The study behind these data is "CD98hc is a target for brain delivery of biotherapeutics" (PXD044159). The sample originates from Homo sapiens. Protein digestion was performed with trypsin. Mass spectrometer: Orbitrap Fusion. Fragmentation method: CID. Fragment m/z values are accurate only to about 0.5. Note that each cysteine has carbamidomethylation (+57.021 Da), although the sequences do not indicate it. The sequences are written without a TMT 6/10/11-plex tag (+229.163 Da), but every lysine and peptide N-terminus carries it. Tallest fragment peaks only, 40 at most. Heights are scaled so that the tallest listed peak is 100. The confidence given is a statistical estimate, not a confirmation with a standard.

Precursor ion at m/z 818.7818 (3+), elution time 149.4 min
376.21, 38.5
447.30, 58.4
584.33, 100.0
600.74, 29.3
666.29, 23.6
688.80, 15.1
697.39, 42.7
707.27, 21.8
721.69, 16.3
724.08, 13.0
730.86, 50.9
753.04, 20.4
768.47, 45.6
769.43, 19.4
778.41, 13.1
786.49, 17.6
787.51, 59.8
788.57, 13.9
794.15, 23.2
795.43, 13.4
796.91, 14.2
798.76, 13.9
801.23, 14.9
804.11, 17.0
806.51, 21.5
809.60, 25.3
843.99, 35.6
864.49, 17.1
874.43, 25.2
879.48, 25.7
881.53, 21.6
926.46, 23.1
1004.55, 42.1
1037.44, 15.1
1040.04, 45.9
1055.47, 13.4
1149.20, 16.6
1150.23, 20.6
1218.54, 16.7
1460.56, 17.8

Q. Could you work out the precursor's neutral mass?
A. 2453.324 Da; that is (m/z − 1.00728) times 3.

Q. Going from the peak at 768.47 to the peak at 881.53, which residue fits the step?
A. Here the gap is 113.06, a match for leucine or isoleucine (L/I) with its residue mass of 113.08.

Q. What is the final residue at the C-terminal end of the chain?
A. Residue: lysine (K).

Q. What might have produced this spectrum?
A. {"QSFDSSSSYLELLALHAK": 0.99}

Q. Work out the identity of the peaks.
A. 376.21 y1 | 447.30 y2 | 584.33 y3 | 600.74 b9-H2O^2 | 666.29 b10^2 | 697.39 y4 | 707.27 b4 | 721.69 b11-H2O^2 | 730.86 b11^2 | 768.47 y5 | 769.43 y5 iso1 | 778.41 b12-H2O^2 or y12-H2O^2 | 787.51 b12^2 or y12^2 | 843.99 b13^2 | 864.49 y6-NH3 | 874.43 y14^2 | 879.48 b14^2 | 881.53 y6 | 1004.55 b16^2 | 1037.44 b8-H2O | 1040.04 b17^2 | 1055.47 b8 | 1218.54 b9 | 1460.56 b11

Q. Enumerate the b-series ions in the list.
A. b4, b8, b9, b10, b11, b13, b14, b16 and b17.